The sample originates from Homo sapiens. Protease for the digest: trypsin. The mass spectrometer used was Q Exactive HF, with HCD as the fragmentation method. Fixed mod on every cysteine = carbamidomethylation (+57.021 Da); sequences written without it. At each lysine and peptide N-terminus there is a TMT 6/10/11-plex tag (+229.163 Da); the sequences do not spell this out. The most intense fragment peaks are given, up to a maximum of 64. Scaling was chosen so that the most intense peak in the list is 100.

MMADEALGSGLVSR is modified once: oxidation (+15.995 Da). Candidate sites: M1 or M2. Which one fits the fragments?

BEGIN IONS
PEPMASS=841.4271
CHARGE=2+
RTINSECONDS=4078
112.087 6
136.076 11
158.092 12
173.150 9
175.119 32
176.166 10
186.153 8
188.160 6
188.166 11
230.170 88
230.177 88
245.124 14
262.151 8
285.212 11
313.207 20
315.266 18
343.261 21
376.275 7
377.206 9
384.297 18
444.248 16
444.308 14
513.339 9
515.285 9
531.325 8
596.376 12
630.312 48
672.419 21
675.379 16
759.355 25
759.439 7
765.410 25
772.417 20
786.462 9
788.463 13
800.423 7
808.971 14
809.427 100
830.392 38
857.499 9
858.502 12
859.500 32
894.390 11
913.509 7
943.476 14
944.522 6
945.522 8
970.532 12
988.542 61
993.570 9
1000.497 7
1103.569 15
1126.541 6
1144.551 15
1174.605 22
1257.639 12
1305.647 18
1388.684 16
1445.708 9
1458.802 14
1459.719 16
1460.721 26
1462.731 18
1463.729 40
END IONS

M(+15.99)MADEALGSGLVSR, with M1 as the site. M1 accounts for b1 at 377.206 and y13 at 1305.647, which M2 cannot do.

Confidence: very high, 99%
Identified fragments:
R-NH3 immonium: 112.087
y1-NH3: 158.092
y1: 175.119
tag ion: 230.170
y2-NH3: 245.124
y2: 262.151
b1: 377.206
b2-CH4SO: 444.248
b3-CH4SO: 515.285
y5: 531.325
b4-CH4SO: 630.312
y7: 675.379
b5-CH4SO: 759.355
y8: 788.463
p-CH4SO^2+: 809.427
b6-CH4SO: 830.392
y9: 859.500
b6: 894.390
b7-CH4SO: 943.476
y10-H2O: 970.532
y10: 988.542
b8-CH4SO: 1000.497
y11: 1103.569
b10-CH4SO: 1144.551
y12: 1174.605
b11-CH4SO: 1257.639
y13: 1305.647